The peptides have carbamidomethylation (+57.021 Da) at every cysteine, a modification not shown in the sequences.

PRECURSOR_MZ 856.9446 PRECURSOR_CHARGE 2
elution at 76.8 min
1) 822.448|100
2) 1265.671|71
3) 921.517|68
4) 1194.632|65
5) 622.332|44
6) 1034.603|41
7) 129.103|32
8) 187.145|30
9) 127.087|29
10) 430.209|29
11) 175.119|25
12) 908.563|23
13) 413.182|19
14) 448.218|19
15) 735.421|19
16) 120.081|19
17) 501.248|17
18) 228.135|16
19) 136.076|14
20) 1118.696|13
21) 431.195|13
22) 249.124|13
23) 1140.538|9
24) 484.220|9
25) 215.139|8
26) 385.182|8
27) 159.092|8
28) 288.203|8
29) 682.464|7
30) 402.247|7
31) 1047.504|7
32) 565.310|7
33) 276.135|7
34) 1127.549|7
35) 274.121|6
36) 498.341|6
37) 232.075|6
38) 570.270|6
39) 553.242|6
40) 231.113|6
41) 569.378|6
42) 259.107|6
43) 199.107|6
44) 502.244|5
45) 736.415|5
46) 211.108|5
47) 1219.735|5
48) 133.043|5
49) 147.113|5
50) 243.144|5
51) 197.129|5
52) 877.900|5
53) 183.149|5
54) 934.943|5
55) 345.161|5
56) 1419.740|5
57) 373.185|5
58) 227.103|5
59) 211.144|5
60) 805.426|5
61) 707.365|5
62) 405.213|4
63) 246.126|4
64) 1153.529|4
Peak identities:
- 175.119: y1
- 288.203: y2
- 402.247: y3
- 565.310: y4
- 622.332: y5
- 735.421: y6
- 822.448: y7
- 921.517: y8
- 1034.603: y9
- 1194.632: y10
- 1265.671: y11
- 448.218: b3
- 805.426: y7-NH3
- 1419.740: y12-NH3
- 259.107: b2-H2O
- 430.209: b3-H2O
- 431.195: b3-NH3
- 501.248: b4-H2O
- 249.124: a2
- 228.135: NI internal
- 232.075: AC internal
- 243.144: K(carb)A internal
- 246.126: CL-CO internal
- 274.121: CL internal
- 345.161: ACL internal
- 120.081: Imm-F
- 133.043: Imm-C(cam)
- 136.076: Imm-Y
Peptide: EFK(carb)ACLVSLGYNIR
Est. probability: 90%
Modifications: carbamylation on K3 | Molecular formula: C76H121N21O22S | Mass error: +1.8 ppm | Intensity explained: 66% | Protein match: F-actin cross-linking protein (DPMN_090261, A0A9D4KXE1) | Stretches of unproven order: E1-K3

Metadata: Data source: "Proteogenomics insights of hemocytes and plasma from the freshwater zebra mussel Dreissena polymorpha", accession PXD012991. Taxon: Dreissena polymorpha. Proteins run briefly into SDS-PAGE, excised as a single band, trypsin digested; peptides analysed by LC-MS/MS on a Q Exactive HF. Proteins were proteolysed with trypsin.